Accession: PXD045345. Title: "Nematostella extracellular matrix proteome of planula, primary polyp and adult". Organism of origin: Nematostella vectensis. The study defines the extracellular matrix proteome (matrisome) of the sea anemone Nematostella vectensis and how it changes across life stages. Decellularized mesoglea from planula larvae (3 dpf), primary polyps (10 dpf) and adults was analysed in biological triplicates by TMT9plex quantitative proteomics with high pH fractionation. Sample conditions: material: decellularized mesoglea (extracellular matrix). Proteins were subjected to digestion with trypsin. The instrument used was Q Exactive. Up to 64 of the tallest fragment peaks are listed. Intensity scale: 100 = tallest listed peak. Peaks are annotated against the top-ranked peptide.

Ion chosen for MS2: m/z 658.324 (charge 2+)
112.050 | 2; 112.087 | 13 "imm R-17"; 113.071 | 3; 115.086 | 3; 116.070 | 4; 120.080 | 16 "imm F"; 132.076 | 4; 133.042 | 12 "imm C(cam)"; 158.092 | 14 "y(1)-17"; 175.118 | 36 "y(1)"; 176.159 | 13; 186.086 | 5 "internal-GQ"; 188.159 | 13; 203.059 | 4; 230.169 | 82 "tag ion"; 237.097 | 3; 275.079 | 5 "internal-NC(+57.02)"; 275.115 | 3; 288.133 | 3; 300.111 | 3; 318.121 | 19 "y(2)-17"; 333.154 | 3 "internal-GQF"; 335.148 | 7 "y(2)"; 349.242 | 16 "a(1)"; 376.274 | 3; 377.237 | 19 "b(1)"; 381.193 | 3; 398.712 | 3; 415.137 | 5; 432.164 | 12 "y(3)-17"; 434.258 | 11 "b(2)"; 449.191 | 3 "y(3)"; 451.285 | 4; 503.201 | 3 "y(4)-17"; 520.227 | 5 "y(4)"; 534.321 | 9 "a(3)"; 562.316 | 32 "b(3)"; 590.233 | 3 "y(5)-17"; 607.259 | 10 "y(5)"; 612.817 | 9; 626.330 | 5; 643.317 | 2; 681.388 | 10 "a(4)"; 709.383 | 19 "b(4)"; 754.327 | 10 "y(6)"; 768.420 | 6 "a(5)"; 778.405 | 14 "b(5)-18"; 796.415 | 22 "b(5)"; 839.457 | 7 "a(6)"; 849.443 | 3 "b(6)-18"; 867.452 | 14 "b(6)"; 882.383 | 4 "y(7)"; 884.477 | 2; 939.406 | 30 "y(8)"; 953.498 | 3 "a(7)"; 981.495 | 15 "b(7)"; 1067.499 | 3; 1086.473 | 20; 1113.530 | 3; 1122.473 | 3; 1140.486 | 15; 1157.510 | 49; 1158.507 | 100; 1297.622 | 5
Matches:
#1 (+229.16)-FGQFSANC(+57.02)R, 0.99
Modified residues: a TMT 6/10/11-plex tag on the N-terminus and carbamidomethylation on C8
Molecular formula: C54[13C]4H87N16[15N]O16S
Monoisotopic mass: 1314.6342 Da
Matched intensity: 63%
Protein's organism: Nematostella vectensis
Measured neutral mass: 1314.633 Da